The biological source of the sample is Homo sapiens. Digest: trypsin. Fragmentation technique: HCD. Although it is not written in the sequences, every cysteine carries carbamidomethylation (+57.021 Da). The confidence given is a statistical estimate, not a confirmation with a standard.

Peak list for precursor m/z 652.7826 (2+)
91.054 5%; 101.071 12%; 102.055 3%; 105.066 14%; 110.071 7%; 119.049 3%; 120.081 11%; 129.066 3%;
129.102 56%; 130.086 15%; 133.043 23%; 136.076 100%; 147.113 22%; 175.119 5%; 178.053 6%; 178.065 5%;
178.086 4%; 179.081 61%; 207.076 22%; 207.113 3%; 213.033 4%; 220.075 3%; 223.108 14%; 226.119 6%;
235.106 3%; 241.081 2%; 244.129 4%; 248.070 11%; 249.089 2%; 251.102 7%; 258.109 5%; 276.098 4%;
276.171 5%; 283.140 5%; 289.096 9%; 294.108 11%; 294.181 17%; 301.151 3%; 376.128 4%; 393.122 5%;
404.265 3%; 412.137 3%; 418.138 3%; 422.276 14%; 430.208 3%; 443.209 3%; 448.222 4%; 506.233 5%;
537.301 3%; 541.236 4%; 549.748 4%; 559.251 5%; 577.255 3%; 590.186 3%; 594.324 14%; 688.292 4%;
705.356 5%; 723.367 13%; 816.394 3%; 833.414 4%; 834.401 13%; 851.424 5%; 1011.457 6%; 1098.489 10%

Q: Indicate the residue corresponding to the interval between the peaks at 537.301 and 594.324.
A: gap=57.023; residue=glycine (G); residue mass=57.021

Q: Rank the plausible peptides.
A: {"(carb)-YSCQEGDKFK": "99%"}

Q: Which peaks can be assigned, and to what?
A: Imm-Q (101.071) | Imm-E (102.055) | Imm-F (120.081) | y1-18 (129.102) | y1-17 (130.086) | Imm-C(cam) (133.043) | Imm-Y (136.076) | y1 (147.113) | a1 (179.081) | b1 (207.076) | internal SC-28 (220.075) | internal DK (244.129) | internal SC (248.070) | internal QE (258.109) | b2-18 (276.098) | y2-18 (276.171) | internal CQ (289.096) | b2 (294.108) | y2 (294.181) | internal GDK (301.151) | internal SCQ (376.128) | y3-18 (404.265) | internal CQE (418.138) | y3 (422.276) | internal GDKF (448.222) | y8^2 (506.233) | y4 (537.301) | y9-17^2 (541.236) | y9^2 (549.748) | y5 (594.324) | y6-18 (705.356) | y6 (723.367) | y7-18 (833.414) | y7-17 (834.401) | y7 (851.424) | y8 (1011.457) | y9 (1098.489)

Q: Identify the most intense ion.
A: m/z 136.076 corresponds to Imm-Y, i.e. the immonium ion of tyrosine.

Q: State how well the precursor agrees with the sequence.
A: The calculated m/z comes out at 652.7824, for an error of +0.3 ppm.

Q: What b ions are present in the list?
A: b1 and b2.